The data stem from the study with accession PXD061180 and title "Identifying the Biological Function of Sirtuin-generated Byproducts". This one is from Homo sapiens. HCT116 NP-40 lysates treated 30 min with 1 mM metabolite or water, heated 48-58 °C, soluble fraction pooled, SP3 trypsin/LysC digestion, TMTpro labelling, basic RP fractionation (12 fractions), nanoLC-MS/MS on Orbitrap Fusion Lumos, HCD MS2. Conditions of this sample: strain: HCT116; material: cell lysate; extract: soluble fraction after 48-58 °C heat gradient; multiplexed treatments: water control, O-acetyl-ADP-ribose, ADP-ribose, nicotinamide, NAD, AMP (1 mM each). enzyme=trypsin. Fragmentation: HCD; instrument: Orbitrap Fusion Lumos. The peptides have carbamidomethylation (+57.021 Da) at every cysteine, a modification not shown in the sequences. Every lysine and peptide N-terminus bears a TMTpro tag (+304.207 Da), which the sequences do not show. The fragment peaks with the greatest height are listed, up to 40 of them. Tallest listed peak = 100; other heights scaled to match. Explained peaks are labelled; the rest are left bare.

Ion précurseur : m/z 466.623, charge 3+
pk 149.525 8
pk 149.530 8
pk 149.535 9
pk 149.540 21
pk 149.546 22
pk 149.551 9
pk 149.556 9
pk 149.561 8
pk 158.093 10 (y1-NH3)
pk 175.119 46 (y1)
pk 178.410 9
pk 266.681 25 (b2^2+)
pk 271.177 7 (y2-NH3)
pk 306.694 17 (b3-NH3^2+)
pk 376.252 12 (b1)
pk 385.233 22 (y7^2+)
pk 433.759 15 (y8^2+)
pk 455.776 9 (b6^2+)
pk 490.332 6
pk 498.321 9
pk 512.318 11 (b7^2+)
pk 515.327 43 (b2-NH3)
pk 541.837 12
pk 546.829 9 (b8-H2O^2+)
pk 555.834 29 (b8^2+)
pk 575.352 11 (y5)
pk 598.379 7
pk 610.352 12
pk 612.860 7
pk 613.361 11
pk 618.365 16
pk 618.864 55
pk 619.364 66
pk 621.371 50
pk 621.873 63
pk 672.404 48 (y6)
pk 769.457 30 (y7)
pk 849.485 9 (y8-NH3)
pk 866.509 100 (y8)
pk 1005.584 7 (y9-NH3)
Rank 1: ARPPPSLSLR
Conf.: 0.99
PTMs: only the fixed ones; Formula: C56[13C]7H109N17[15N]2O16; Theoretical neutral mass: 1396.8475 Da; Bond coverage: 9 of 9; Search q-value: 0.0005; Precursor neutral mass: 1396.847 Da; Residues whose order the peaks leave open: none